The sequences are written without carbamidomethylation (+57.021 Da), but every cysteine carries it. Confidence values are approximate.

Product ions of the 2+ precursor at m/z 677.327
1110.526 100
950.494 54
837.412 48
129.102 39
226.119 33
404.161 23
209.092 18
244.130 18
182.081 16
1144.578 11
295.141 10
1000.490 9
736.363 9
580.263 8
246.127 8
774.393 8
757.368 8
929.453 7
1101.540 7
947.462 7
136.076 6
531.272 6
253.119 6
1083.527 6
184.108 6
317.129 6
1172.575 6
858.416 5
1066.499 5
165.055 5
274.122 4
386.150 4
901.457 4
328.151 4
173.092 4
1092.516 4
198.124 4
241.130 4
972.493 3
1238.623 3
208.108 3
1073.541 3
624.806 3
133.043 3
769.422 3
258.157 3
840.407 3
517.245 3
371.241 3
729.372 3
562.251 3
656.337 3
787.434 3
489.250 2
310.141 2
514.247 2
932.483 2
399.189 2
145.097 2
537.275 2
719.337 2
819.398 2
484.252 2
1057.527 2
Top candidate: DKCITRPETAY (99%)
PTMs: only the fixed ones
Elemental formula: C57H92N16O20S
Calculated mass: 1352.6395 Da
Cleavages seen: 9 of 10
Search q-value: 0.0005
Measured neutral mass: 1352.639 Da
Order not fixed by the main ion series: P7-E8
Labelled peaks: {"182.081": "y1", "253.119": "y2", "580.263": "y5", "736.363": "y6", "837.412": "y7", "950.494": "y8", "1110.526": "y9", "1238.623": "y10", "244.130": "b2", "404.161": "b3", "517.245": "b4", "774.393": "b6", "1000.490": "b8", "1101.540": "b9", "1172.575": "b10", "562.251": "y5-H2O", "719.337": "y6-NH3", "819.398": "y7-H2O", "932.483": "y8-H2O", "1092.516": "y9-H2O", "226.119": "b2-H2O", "386.150": "b3-H2O", "757.368": "b6-NH3", "1083.527": "b9-H2O", "489.250": "a4", "972.493": "a8", "1073.541": "a9", "1144.578": "a10", "145.097": "internal TA-CO", "173.092": "internal TA", "246.127": "internal CI-CO", "258.157": "internal TR", "274.122": "internal CI", "310.141": "internal PET-H2O", "328.151": "internal PET", "371.241": "internal ITR", "399.189": "internal PETA", "484.252": "internal TRPE", "531.272": "internal CITR", "133.043": "imm(C(cam))", "136.076": "imm(Y)"}

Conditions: The biological source of the sample is Caenorhabditis elegans. Digestion: chymotrypsin.